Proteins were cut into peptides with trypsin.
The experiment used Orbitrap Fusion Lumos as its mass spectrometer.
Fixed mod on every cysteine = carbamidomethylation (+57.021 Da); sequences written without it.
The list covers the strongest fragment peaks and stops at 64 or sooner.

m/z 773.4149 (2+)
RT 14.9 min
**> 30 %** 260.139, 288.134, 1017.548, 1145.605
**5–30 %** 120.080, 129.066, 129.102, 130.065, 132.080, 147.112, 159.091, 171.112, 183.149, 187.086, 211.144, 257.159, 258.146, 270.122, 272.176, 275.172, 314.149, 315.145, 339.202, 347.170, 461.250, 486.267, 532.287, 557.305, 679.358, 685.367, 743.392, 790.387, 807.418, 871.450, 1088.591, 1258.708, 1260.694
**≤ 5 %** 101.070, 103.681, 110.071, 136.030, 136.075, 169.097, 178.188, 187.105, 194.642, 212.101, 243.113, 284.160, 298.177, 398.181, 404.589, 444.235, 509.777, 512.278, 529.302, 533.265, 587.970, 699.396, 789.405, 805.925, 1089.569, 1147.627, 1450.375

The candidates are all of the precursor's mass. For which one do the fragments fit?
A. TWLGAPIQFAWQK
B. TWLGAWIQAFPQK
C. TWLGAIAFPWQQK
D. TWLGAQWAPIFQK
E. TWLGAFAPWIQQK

Selected: A, TWLGAPIQFAWQK. In terms of matched b and y ions, the counts are 11 for A, 7 for B, 7 for C, 7 for D and 7 for E.

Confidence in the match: 99%
Marked peaks: {"101.070": "immonium Q", "120.080": "immonium F", "129.066": "int(GA)", "129.102": "y1-18", "147.112": "y1", "159.091": "immonium W", "169.097": "int(AP)", "171.112": "int(LG)", "183.149": "int(PI-28)", "211.144": "int(PI)", "257.159": "y2-18", "258.146": "y2-17", "260.139": "a2", "270.122": "b2-18", "275.172": "y2", "288.134": "b2", "315.145": "int(WQ)", "339.202": "int(PIQ)", "347.170": "int(QFA)", "461.250": "y3", "486.267": "int(PIQF)", "532.287": "y4", "557.305": "int(PIQFA)", "679.358": "y5", "790.387": "y6-17", "807.418": "y6", "1017.548": "y8", "1088.591": "y9", "1145.605": "y10", "1258.708": "y11"}